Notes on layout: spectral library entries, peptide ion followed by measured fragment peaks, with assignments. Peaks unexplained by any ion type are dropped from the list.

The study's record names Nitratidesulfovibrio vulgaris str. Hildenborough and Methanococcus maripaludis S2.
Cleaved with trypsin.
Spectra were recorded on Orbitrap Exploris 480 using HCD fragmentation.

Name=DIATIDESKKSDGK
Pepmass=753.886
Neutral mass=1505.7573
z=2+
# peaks
(129.103, 24.2%) "y1-H2O"
(147.114, 7.8%) "y1"
(173.092, 8.4%) "int AT"
(201.124, 66.8%) "a2"
(204.135, 23.9%) "y2"
(229.119, 60.0%) "b2"
(300.156, 34.7%) "b3"
(373.210, 9.8%) "a4"
(383.194, 31.2%) "b4-H2O"
(401.202, 40.4%) "b4"
(406.196, 15.1%) "y4"
(496.277, 14.0%) "b5-H2O"
(534.294, 24.3%) "y5"
(553.796, 12.4%) "y10^2+"
(604.316, 53.9%) "y11^2+"
(630.834, 17.5%) "y12-H2O^2+"
(639.832, 100.0%) "y12^2+"
(662.386, 9.5%) "y6"
(696.372, 9.2%) "y13^2+"
(744.879, 54.2%) "parent-H2O^2+"
(749.416, 21.1%) "y7"
(878.469, 27.7%) "y8"
(975.478, 8.3%) "y9-H2O"
(993.487, 78.8%) "y9"
(1106.569, 50.1%) "y10"
(1207.624, 32.9%) "y11"
(1278.652, 37.0%) "y12"
(1303.658, 24.6%) "b12"
ID confidence: very high, 99%

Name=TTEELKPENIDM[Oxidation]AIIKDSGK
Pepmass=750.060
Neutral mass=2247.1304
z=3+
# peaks
(129.102, 100.0%) "y1-H2O"
(130.086, 32.4%) "y1-NH3"
(147.113, 35.6%) "y1"
(175.107, 43.9%) "a2"
(185.092, 23.7%) "b2-H2O"
(203.103, 40.4%) "b2"
(242.186, 17.9%) "int LK"
(291.166, 45.9%) "y3"
(314.132, 22.5%) "b3-H2O"
(406.194, 24.5%) "y4"
(461.188, 32.4%) "b4"
(534.286, 30.9%) "y5"
(574.273, 21.4%) "b5"
(647.374, 63.5%) "y6"
(741.900, 30.5%) "y14-CH4SO^2+"
(760.457, 35.2%) "y7"
(773.895, 59.0%) "y14^2+"
(831.500, 27.3%) "y8"
(837.943, 26.4%) "y15^2+"
(978.538, 17.9%) "y9"
(979.502, 22.0%) "b17^2+"
(1023.532, 34.0%) "y18^2+"
(1042.511, 21.2%) "b9"
(1093.559, 24.9%) "y10"
ID confidence: high, 90%

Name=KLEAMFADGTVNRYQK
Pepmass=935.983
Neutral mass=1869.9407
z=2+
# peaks
(129.103, 49.2%) "y1-H2O"
(371.233, 20.7%) "b3"
(442.269, 17.9%) "b4"
(573.309, 29.0%) "b5"
(692.381, 11.8%) "a6"
(708.380, 13.3%) "y5"
(720.382, 27.3%) "b6"
(750.871, 12.2%) "y13^2+"
(791.411, 16.9%) "b7"
(815.390, 32.0%) "y14^2+"
(854.423, 9.2%) "b15-NH3^2+"
(862.930, 31.8%) "b15^2+"
(871.936, 58.6%) "y15^2+"
(906.443, 54.2%) "b8"
(926.975, 53.1%) "parent-H2O^2+"
(927.468, 87.2%) "parent-NH3^2+"
(965.521, 100.0%) "y8"
(1080.548, 43.8%) "y9"
(1151.587, 63.5%) "y10"
(1298.650, 70.7%) "y11"
(1429.692, 30.6%) "y12"
(1500.736, 30.1%) "y13"
(1629.793, 14.3%) "y14"
(1742.861, 8.6%) "y15"
ID confidence: very high, 99%

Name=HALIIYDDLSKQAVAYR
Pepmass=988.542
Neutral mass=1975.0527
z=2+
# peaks
(110.072, 36.3%) "immonium H"
(175.120, 11.9%) "y1"
(181.109, 22.1%) "a2"
(209.104, 100.0%) "b2"
(304.178, 46.3%) "b3-H2O"
(322.189, 76.3%) "b3"
(407.279, 22.2%) "a4"
(409.222, 15.0%) "y3"
(435.273, 98.5%) "b4"
(520.363, 11.3%) "a5"
(548.358, 48.4%) "b5"
(579.329, 9.5%) "y5"
(707.387, 12.8%) "y6"
(711.424, 11.9%) "b6"
(826.450, 12.0%) "b7"
(835.482, 9.0%) "y7"
(884.493, 25.5%) "y15^2+"
(884.990, 35.3%) "y15^2+ iso1"
(920.011, 12.9%) "y16^2+"
(920.511, 21.6%) "y16^2+ iso1"
(922.516, 20.6%) "y8"
(941.477, 11.6%) "b8"
(979.533, 19.9%) "parent-H2O^2+"
(980.034, 39.8%) "parent-NH3^2+"
(1035.600, 27.0%) "y9"
(1150.627, 28.1%) "y10"
(1265.655, 35.7%) "y11"
(1428.721, 71.6%) "y12"
(1541.803, 53.2%) "y13"
(1542.805, 57.5%) "y13 iso1"
(1654.893, 22.7%) "y14"
(1655.883, 27.7%) "y14 iso1"
(1767.988, 16.0%) "y15"
ID confidence: very high, 99%